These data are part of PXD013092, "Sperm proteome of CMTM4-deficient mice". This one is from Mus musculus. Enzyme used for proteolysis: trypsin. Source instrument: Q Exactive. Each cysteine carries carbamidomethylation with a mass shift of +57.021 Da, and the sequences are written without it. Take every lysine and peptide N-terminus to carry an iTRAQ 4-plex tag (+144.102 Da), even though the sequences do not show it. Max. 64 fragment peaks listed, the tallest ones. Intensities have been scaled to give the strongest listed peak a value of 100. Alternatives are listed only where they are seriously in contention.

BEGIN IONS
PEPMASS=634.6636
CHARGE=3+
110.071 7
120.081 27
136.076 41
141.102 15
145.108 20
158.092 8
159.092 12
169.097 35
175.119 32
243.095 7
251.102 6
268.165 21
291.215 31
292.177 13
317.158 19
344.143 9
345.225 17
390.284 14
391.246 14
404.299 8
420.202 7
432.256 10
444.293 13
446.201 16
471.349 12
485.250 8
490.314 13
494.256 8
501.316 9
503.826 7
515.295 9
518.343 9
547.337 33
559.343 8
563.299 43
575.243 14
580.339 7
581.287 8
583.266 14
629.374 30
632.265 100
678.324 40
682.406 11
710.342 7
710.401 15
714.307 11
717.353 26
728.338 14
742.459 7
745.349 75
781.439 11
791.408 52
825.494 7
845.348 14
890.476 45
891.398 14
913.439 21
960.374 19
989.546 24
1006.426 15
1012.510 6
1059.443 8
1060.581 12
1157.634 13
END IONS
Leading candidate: GDEEGIPAVVIDMSGLR, probability 0.99
Chemical formula: C78[13C]3H136N21[15N]O28S | Theoretical neutral mass: 1900.9686 Da | Measured neutral mass: 1900.969 Da
What each peak is: {"y1 +R": 175.119, "y3 +GL": 345.225, "y4 +S": 432.256, "y5 +M": 563.299, "y6 +D": 678.324, "y7 +I": 791.408, "y8 +V": 890.476, "y9 +V": 989.546, "y10 +A": 1060.581, "y11 +P": 1157.634, "b2 +GD": 317.158, "b3 +E": 446.201, "b4 +E": 575.243, "b5 +G": 632.265, "b6 +I": 745.349, "b8 +PA": 913.439, "b9 +V": 1012.510, "y1-NH3": 158.092, "a6": 717.353, "internal PA-CO": 141.102, "internal PA": 169.097, "internal GIP": 268.165, "cleaved tag": 145.108}